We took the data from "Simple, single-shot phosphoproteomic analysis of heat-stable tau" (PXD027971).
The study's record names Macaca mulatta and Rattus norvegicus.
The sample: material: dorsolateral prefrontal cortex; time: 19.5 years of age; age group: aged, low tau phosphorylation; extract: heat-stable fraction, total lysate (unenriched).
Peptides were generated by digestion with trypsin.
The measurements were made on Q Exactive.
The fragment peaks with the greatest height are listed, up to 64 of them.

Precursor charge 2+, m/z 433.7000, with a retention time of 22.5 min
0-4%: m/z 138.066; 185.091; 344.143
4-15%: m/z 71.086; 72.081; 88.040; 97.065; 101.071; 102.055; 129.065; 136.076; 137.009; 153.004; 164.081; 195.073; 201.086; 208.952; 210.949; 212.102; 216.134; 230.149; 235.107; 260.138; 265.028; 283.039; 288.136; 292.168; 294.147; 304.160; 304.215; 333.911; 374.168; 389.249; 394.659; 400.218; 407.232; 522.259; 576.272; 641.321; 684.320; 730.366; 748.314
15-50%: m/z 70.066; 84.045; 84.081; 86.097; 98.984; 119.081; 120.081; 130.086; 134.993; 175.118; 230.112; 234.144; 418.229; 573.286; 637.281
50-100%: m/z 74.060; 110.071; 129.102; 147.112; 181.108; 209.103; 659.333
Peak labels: 74.060 -> a1; 84.045 -> immonium Q-NH3; 84.081 -> immonium K-NH3; 86.097 -> immonium L/I; 88.040 -> immonium D; 101.071 -> immonium Q; 129.102 -> y1-H2O; 130.086 -> y1-NH3; 147.112 -> y1; 212.102 -> b2-H2O; 230.112 -> b2; 230.149 -> y2-CH4SO; 294.147 -> y2; 374.168 -> y6-H2O²⁺; 407.232 -> y3; 522.259 -> y4; 573.286 -> y5-CH4SO; 637.281 -> y5; 748.314 -> y6-NH3
Best candidate: TQDDLM[+15.9949]K
ID confidence: very strong, 99%
Other possibilities: nothing close
Theoretical neutral mass: 865.3851 Da; Precursor mass error: +0.4 ppm; Explained intensity: 36%; Order taken from the database: T1-Q2